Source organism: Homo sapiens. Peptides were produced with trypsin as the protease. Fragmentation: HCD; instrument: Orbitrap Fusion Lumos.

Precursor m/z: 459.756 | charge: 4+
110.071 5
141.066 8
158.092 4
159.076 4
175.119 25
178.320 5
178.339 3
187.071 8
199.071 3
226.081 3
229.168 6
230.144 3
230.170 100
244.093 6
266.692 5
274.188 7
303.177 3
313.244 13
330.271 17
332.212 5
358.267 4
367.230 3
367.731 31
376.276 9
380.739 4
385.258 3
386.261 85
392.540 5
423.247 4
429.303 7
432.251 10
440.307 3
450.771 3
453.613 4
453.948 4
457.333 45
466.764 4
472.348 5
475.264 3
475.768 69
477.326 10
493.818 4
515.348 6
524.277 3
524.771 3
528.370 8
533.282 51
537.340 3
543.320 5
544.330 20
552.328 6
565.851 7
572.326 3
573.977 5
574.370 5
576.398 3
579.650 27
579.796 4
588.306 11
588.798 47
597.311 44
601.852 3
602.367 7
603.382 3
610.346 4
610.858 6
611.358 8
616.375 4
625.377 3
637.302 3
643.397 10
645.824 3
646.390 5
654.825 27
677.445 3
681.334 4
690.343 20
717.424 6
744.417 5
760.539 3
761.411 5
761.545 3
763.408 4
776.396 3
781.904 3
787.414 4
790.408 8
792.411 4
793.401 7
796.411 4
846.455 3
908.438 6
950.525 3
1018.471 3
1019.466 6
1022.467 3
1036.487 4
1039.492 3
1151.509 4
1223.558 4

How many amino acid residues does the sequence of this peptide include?
The peptide has 12 residues.

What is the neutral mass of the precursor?
Evaluating 4 × (m/z − 1.00728) gives 1834.995 Da.

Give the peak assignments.
y1 at 175.119, y2++ at 266.692, y3++ at 332.212, y4++ at 367.731, y5++ at 432.251, y6 at 950.525, y6++ at 475.768, y7++ at 533.282, y8++ at 597.311, y9++ at 654.825, y10++ at 690.343, y11+++ at 579.650, b2 at 457.333, b2++ at 229.168, b3 at 528.370, b4 at 643.397, y1-NH3 at 158.092, y2-NH3 at 515.348, y3-NH3 at 646.390, y4-NH3 at 717.424, y5-H2O++ at 423.247, y6-H2O++ at 466.764, y7-H2O++ at 524.277, y7-NH3++ at 524.771, y8-H2O++ at 588.306, y8-NH3++ at 588.798, y9-H2O++ at 645.824, y10-H2O++ at 681.334, b2-NH3 at 440.307, int(AD-CO) at 159.076, int(AD) at 187.071, int(DQ) at 244.093, int(K(+229.16)A) at 429.303, int(K(+229.16)AD) at 544.330, cleaved tag at 230.170

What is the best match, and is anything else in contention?
VK(+229.16)ADQDSEAMK(+229.16)R, firm